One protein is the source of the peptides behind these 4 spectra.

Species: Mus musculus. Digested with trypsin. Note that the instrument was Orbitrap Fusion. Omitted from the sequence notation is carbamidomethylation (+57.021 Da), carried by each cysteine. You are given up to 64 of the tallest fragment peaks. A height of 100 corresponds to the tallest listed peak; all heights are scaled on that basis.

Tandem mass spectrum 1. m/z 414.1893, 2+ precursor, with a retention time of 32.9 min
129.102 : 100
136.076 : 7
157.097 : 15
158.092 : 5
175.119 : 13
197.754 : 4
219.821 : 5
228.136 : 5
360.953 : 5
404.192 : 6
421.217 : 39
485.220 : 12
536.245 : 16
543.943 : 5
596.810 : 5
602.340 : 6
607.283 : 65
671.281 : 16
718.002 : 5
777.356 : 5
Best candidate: GVADYM[+15.9949]R 98%
Fragment matches:
129.102 : 100 a2
136.076 : 7 imm Y
157.097 : 15 b2
158.092 : 5 y1-NH3
175.119 : 13 y1
197.754 : 4 n/a
219.821 : 5 n/a
228.136 : 5 b3
360.953 : 5 n/a
404.192 : 6 n/a
421.217 : 39 y3-CH4SO
485.220 : 12 y3
536.245 : 16 y4-CH4SO
543.943 : 5 n/a
596.810 : 5 n/a
602.340 : 6 n/a
607.283 : 65 y5-CH4SO
671.281 : 16 y5
718.002 : 5 n/a
777.356 : 5 n/a

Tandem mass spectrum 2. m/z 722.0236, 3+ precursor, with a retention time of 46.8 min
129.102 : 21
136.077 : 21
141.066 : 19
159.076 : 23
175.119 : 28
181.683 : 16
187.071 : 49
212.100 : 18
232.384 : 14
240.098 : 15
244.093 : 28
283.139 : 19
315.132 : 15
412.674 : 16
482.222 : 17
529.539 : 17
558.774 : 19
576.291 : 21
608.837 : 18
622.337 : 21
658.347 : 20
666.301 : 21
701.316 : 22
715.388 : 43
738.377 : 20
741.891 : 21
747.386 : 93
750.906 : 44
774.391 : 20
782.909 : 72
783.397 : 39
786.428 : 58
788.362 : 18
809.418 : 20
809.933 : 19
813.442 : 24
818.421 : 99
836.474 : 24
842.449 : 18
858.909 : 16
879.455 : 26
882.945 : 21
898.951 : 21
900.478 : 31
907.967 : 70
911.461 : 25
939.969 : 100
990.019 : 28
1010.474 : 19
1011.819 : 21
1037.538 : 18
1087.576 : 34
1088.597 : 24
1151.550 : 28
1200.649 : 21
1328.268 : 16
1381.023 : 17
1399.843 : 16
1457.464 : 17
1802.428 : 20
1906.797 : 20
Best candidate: ADVGGEAAGTAINHSHM[+15.9949]LLQR 99%
Fragment matches:
129.102 : 21 n/a
136.077 : 21 n/a
141.066 : 19 n/a
159.076 : 23 a2
175.119 : 28 y1
181.683 : 16 n/a
187.071 : 49 b2
212.100 : 18 n/a
232.384 : 14 n/a
240.098 : 15 n/a
244.093 : 28 internal GGE
283.139 : 19 n/a
315.132 : 15 internal GGEA
412.674 : 16 n/a
482.222 : 17 n/a
529.539 : 17 n/a
558.774 : 19 n/a
576.291 : 21 y9^2
608.837 : 18 n/a
622.337 : 21 n/a
658.347 : 20 n/a
666.301 : 21 n/a
701.316 : 22 n/a
715.388 : 43 y13-CH4SO^2
738.377 : 20 y13-H2O^2
741.891 : 21 n/a
747.386 : 93 y13^2
750.906 : 44 y14-CH4SO^2
774.391 : 20 y14-NH3^2
782.909 : 72 y14^2
783.397 : 39 n/a
786.428 : 58 y15-CH4SO^2
788.362 : 18 n/a
809.418 : 20 y15-H2O^2
809.933 : 19 n/a
813.442 : 24 y6
818.421 : 99 y15^2
836.474 : 24 y7-CH4SO
842.449 : 18 n/a
858.909 : 16 n/a
879.455 : 26 y17-CH4SO^2
882.945 : 21 y16^2
898.951 : 21 n/a
900.478 : 31 y7
907.967 : 70 y18-CH4SO^2
911.461 : 25 y17^2
939.969 : 100 y18^2
990.019 : 28 n/a
1010.474 : 19 n/a
1011.819 : 21 n/a
1037.538 : 18 y8
1087.576 : 34 y9-CH4SO
1088.597 : 24 n/a
1151.550 : 28 n/a
1200.649 : 21 n/a
1328.268 : 16 n/a
1381.023 : 17 n/a
1399.843 : 16 n/a
1457.464 : 17 n/a
1802.428 : 20 n/a
1906.797 : 20 n/a

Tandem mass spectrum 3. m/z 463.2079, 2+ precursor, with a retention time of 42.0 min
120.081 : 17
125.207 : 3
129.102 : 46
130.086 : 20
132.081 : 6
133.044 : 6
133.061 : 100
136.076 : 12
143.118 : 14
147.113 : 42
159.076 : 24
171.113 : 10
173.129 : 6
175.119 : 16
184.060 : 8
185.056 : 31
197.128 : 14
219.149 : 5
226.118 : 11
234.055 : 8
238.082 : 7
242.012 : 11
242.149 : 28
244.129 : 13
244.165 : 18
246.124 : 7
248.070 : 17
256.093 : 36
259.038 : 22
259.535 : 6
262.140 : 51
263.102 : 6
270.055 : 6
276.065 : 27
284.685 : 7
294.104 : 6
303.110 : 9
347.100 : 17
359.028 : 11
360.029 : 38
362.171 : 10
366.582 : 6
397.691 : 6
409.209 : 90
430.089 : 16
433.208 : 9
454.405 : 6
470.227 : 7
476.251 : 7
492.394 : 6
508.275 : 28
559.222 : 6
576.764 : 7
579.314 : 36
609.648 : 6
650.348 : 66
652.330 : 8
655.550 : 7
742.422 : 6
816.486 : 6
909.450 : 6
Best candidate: DCAAVFDK 99%
Fragment matches:
120.081 : 17 imm F
125.207 : 3 n/a
129.102 : 46 y1-H2O
130.086 : 20 y1-NH3
132.081 : 6 n/a
133.044 : 6 imm C(cam)
133.061 : 100 n/a
136.076 : 12 n/a
143.118 : 14 n/a
147.113 : 42 y1
159.076 : 24 n/a
171.113 : 10 n/a
173.129 : 6 n/a
175.119 : 16 n/a
184.060 : 8 n/a
185.056 : 31 n/a
197.128 : 14 n/a
219.149 : 5 n/a
226.118 : 11 n/a
234.055 : 8 n/a
238.082 : 7 n/a
242.012 : 11 n/a
242.149 : 28 internal AAV
244.129 : 13 y2-H2O
244.165 : 18 n/a
246.124 : 7 n/a
248.070 : 17 a2
256.093 : 36 n/a
259.038 : 22 n/a
259.535 : 6 n/a
262.140 : 51 y2
263.102 : 6 n/a
270.055 : 6 n/a
276.065 : 27 b2
284.685 : 7 n/a
294.104 : 6 n/a
303.110 : 9 internal CAA
347.100 : 17 b3
359.028 : 11 n/a
360.029 : 38 n/a
362.171 : 10 internal VFD
366.582 : 6 n/a
397.691 : 6 n/a
409.209 : 90 y3
430.089 : 16 n/a
433.208 : 9 internal AVFD
454.405 : 6 n/a
470.227 : 7 n/a
476.251 : 7 n/a
492.394 : 6 n/a
508.275 : 28 y4
559.222 : 6 n/a
576.764 : 7 n/a
579.314 : 36 y5
609.648 : 6 n/a
650.348 : 66 y6
652.330 : 8 n/a
655.550 : 7 n/a
742.422 : 6 n/a
816.486 : 6 n/a
909.450 : 6 n/a

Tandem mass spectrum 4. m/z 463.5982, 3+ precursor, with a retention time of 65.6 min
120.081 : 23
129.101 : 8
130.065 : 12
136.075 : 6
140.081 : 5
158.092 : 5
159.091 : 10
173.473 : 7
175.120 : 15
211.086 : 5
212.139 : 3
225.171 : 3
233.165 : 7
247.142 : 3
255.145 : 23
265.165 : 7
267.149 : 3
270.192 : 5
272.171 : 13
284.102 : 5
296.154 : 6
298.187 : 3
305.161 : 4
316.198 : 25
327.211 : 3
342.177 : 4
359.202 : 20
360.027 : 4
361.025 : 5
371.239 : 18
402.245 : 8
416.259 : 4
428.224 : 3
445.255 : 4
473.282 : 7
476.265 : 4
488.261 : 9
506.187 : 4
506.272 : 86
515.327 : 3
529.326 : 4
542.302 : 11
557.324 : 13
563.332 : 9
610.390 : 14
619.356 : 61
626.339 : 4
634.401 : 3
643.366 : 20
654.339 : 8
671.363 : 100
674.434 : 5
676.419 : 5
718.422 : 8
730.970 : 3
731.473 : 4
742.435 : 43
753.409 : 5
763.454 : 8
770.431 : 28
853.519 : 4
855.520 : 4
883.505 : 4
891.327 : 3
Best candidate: RITWNVLFSPR 99%
Fragment matches:
120.081 : 23 imm F
129.101 : 8 n/a
130.065 : 12 n/a
136.075 : 6 n/a
140.081 : 5 n/a
158.092 : 5 y1-NH3
159.091 : 10 imm W
173.473 : 7 n/a
175.120 : 15 y1
211.086 : 5 n/a
212.139 : 3 n/a
225.171 : 3 n/a
233.165 : 7 n/a
247.142 : 3 n/a
255.145 : 23 y2-NH3
265.165 : 7 n/a
267.149 : 3 n/a
270.192 : 5 b2
272.171 : 13 y2
284.102 : 5 n/a
296.154 : 6 n/a
298.187 : 3 n/a
305.161 : 4 n/a
316.198 : 25 n/a
327.211 : 3 n/a
342.177 : 4 y3-NH3
359.202 : 20 y3
360.027 : 4 n/a
361.025 : 5 n/a
371.239 : 18 b3
402.245 : 8 n/a
416.259 : 4 n/a
428.224 : 3 n/a
445.255 : 4 n/a
473.282 : 7 n/a
476.265 : 4 n/a
488.261 : 9 y4-H2O
506.187 : 4 n/a
506.272 : 86 y4
515.327 : 3 n/a
529.326 : 4 a4
542.302 : 11 n/a
557.324 : 13 b4
563.332 : 9 n/a
610.390 : 14 n/a
619.356 : 61 y5
626.339 : 4 n/a
634.401 : 3 n/a
643.366 : 20 a5
654.339 : 8 b5-NH3
671.363 : 100 b5
674.434 : 5 n/a
676.419 : 5 n/a
718.422 : 8 y6
730.970 : 3 n/a
731.473 : 4 n/a
742.435 : 43 a6
753.409 : 5 b6-NH3
763.454 : 8 n/a
770.431 : 28 b6
853.519 : 4 n/a
855.520 : 4 a7
883.505 : 4 b7
891.327 : 3 n/a

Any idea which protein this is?
BTB/POZ domain-containing protein 17 (Btbd17, Q9DB72).

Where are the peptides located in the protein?
ADVGGEAAGTAINHSHMLLQR (32-52), DCAAVFDK (111-118), GVADYMR (153-159), RITWNVLFSPR (353-363).

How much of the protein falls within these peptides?
Of the 478 residues in the protein, the peptides cover 47, or 10%.